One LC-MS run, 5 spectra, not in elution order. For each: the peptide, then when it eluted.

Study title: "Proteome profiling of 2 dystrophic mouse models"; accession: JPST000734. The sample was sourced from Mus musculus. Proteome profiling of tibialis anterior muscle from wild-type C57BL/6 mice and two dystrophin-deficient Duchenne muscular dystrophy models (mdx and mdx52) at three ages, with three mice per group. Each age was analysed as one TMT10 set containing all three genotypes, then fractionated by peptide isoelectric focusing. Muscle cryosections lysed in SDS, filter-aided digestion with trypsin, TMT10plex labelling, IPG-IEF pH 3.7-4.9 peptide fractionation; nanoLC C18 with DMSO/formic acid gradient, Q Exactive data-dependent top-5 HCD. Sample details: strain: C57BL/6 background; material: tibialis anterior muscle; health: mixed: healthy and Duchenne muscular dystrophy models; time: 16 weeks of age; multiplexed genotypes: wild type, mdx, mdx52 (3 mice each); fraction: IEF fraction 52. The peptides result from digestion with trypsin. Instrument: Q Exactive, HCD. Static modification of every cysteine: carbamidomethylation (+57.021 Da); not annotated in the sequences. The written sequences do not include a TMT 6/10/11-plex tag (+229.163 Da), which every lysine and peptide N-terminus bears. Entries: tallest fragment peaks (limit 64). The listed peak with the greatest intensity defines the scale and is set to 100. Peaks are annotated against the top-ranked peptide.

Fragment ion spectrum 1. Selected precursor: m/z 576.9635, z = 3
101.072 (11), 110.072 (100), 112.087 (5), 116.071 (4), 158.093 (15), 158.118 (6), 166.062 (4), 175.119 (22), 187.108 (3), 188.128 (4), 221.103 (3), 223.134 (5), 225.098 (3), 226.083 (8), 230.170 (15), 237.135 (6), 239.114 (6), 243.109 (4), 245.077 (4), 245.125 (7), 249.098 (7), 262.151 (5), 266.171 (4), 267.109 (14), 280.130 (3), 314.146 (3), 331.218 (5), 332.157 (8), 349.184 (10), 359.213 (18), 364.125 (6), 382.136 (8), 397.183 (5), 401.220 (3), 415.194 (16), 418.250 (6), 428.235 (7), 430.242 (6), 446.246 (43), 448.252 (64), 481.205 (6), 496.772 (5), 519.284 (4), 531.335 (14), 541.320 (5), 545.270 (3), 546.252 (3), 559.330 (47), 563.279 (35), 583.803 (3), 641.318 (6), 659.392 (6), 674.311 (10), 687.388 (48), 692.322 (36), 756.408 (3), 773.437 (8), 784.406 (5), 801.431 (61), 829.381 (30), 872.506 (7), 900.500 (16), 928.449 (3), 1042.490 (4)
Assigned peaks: 175.119 (y1 +R) | 262.151 (y2 +S) | 349.184 (y3 +S) | 448.252 (y4 +V) | 563.279 (y5 +D) | 692.322 (y6 +E) | 829.381 (y7 +H) | 415.194 (y7(2+)) | 928.449 (y8 +V) | 1042.490 (y9 +N) | 359.213 (b1 +E) | 446.246 (b2 +S) | 559.330 (b3 +L) | 687.388 (b4 +Q) | 801.431 (b5 +N) | 900.500 (b6 +V) | 519.284 (b7(2+) +H) | 583.803 (b8(2+) +E) | 641.318 (b9(2+) +D) | 158.093 (y1-NH3) | 245.125 (y2-NH3) | 332.157 (y3-NH3) | 430.242 (y4-H2O) | 545.270 (y5-H2O) | 546.252 (y5-NH3) | 674.311 (y6-H2O) | 428.235 (b2-H2O) | 541.320 (b3-H2O) | 784.406 (b5-NH3) | 331.218 (a1) | 418.250 (a2) | 531.335 (a3) | 659.392 (a4) | 773.437 (a5) | 872.506 (a6) | 187.108 (internal VS) | 237.135 (internal VH) | 239.114 (internal HE-CO) | 243.109 (internal QN) | 245.077 (internal ED) | 249.098 (internal HE-H2O) | 267.109 (internal HE) | 364.125 (internal HED-H2O) | 382.136 (internal HED) | 481.205 (internal VHED) | 101.072 (imm(Q)) | 110.072 (imm(H)) | 112.087 (imm(R-NH3)) | 230.170 (intact tag)
Call: ESLQNVHEDVSSR
Confidence: 99%
Elution time: 24.4 minutes

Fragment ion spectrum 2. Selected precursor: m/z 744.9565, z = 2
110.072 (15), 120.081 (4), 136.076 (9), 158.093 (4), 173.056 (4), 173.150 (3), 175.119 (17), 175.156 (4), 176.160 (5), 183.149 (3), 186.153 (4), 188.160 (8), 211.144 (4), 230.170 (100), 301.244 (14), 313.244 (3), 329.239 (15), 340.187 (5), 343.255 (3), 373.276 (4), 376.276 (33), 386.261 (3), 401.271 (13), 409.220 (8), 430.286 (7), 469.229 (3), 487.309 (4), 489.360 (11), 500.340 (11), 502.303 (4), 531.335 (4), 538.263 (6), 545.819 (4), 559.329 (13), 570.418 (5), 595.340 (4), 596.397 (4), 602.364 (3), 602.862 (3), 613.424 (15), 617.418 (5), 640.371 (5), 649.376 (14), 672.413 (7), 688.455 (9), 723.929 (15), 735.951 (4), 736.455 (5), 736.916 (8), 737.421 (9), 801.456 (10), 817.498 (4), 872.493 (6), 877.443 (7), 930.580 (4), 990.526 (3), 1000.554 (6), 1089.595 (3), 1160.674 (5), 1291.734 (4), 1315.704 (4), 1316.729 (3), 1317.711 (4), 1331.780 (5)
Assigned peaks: 376.276 (y1 +K) | 489.360 (y2 +L) | 617.418 (y3 +Q) | 688.455 (y4 +A) | 817.498 (y5 +E) | 930.580 (y6 +L) | 1160.674 (y8 +TE) | 329.239 (b1 +V) | 430.286 (b2 +T) | 559.329 (b3 +E) | 672.413 (b4 +L) | 801.456 (b5 +E) | 872.493 (b6 +A) | 1000.554 (b7 +Q) | 301.244 (a1) | 531.335 (a3) | 735.951 (precursor-H2O(2+)) | 230.170 (intact tag) | 736.455 (precursor-H2O(2+) iso1)
Call: VTELEAQLK
Confidence: 99%
Elution time: 47.1 minutes

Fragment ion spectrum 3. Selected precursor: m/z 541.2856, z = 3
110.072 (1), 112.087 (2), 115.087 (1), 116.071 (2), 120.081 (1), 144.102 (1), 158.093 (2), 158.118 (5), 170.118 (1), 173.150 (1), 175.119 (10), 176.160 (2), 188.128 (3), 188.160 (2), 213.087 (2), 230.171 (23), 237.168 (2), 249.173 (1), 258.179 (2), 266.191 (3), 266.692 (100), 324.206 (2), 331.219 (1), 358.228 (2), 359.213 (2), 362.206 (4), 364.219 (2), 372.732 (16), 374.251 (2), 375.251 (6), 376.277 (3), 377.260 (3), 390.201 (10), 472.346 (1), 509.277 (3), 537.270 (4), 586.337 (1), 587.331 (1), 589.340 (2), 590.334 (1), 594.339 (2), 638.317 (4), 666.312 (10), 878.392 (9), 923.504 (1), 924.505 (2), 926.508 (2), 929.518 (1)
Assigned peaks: 175.119 (y1 +R) | 266.692 (y2(2+) +K) | 324.206 (y3(2+) +D) | 372.732 (y4(2+) +P) | 390.201 (b1 +C) | 537.270 (b2 +F) | 666.312 (b3 +E) | 878.392 (b5 +PD) | 158.093 (y1-NH3) | 258.179 (y2-NH3(2+)) | 364.219 (y4-NH3(2+)) | 362.206 (a1) | 509.277 (a2) | 638.317 (a3) | 213.087 (internal PD) | 112.087 (imm(R-NH3)) | 120.081 (imm(F)) | 230.171 (intact tag)
Call: CFEPDPDKR
Confidence: 99%
Elution time: 27.7 minutes

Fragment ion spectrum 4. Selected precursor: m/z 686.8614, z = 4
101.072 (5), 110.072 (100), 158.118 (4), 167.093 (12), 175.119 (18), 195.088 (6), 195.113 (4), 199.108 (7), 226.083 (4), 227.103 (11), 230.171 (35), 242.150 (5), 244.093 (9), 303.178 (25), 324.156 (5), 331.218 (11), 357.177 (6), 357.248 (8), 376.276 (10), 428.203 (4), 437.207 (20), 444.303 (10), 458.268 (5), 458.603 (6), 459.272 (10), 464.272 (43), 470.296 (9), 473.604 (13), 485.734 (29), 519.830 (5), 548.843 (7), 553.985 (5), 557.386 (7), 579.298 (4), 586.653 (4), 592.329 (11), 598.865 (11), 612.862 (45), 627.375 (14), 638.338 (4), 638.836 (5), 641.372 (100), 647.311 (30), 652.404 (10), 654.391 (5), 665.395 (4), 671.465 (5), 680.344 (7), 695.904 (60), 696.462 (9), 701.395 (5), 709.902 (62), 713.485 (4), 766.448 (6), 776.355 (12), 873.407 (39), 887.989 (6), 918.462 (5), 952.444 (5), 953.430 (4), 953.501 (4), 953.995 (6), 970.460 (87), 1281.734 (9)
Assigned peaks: 175.119 (y1 +R) | 303.178 (y2 +Q) | 647.311 (y5 +SQE) | 324.156 (y5(2+)) | 776.355 (y6 +E) | 873.407 (y7 +P) | 437.207 (y7(2+)) | 970.460 (y8 +P) | 485.734 (y8(2+)) | 331.218 (b1 +T) | 444.303 (b2 +I) | 557.386 (b3 +L) | 713.485 (b4 +R) | 357.248 (b4(2+)) | 470.296 (b6(2+) +PE) | 519.830 (b7(2+) +V) | 612.862 (b9(2+) +GE) | 1281.734 (b10 +G) | 641.372 (b10(2+)) | 709.902 (b11(2+) +H) | 473.604 (b11(3+)) | 766.448 (b12(2+) +I) | 553.985 (b13(3+) +Q) | 887.989 (b14(2+) +D) | 592.329 (b14(3+)) | 428.203 (y7-H2O(2+)) | 952.444 (y8-H2O) | 953.430 (y8-NH3) | 696.462 (b4-NH3) | 701.395 (b11-NH3(2+)) | 167.093 (internal GH-CO) | 195.088 (internal GH) | 195.113 (internal PP) | 199.108 (internal PE-CO) | 227.103 (internal PE) | 242.150 (internal IQ) | 244.093 (internal QD) | 357.177 (internal IQD) | 101.072 (imm(Q)) | 110.072 (imm(H)) | 230.171 (intact tag)
Call: TILRPEVGEGHIQDPPESQEQR
Confidence: 99%
Elution time: 31.2 minutes

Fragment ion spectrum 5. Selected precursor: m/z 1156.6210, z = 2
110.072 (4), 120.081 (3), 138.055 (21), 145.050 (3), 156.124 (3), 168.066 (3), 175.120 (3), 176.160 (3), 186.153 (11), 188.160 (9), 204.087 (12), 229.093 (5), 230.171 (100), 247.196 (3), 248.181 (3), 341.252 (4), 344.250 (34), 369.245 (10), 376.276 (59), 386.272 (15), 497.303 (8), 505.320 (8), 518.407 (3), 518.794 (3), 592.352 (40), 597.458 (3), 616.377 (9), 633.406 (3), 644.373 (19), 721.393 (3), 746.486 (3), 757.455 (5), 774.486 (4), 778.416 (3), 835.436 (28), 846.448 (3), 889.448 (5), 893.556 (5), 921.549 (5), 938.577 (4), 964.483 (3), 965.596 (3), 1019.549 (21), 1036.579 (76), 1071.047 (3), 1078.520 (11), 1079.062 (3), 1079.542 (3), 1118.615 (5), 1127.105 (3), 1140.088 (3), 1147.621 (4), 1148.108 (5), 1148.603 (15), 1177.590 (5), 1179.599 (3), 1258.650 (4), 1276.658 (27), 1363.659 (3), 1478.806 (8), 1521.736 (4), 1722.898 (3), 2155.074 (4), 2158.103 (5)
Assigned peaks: 376.276 (y1 +K) | 505.320 (y2 +E) | 592.352 (y3 +S) | 721.393 (y4 +E) | 778.416 (y5 +G) | 835.436 (y6 +G) | 964.483 (y7 +E) | 1078.520 (y8 +N) | 1177.590 (y9 +V) | 1276.658 (y10 +V) | 386.272 (b1 +R) | 774.486 (b4 +QFI) | 921.549 (b5 +F) | 1036.579 (b6 +D) | 1258.650 (y10-H2O) | 1521.736 (y12-NH3) | 497.303 (b2-NH3) | 644.373 (b3-NH3) | 757.455 (b4-NH3) | 1019.549 (b6-NH3) | 1118.615 (b7-NH3) | 633.406 (a3) | 746.486 (a4) | 893.556 (a5) | 1147.621 (precursor-H2O(2+)) | 1148.108 (precursor-NH3(2+)) | 120.081 (imm(F)) | 230.171 (intact tag)
Call: RQFIFDVVNEGGESEK
Confidence: 99%
Elution time: 46.9 minutes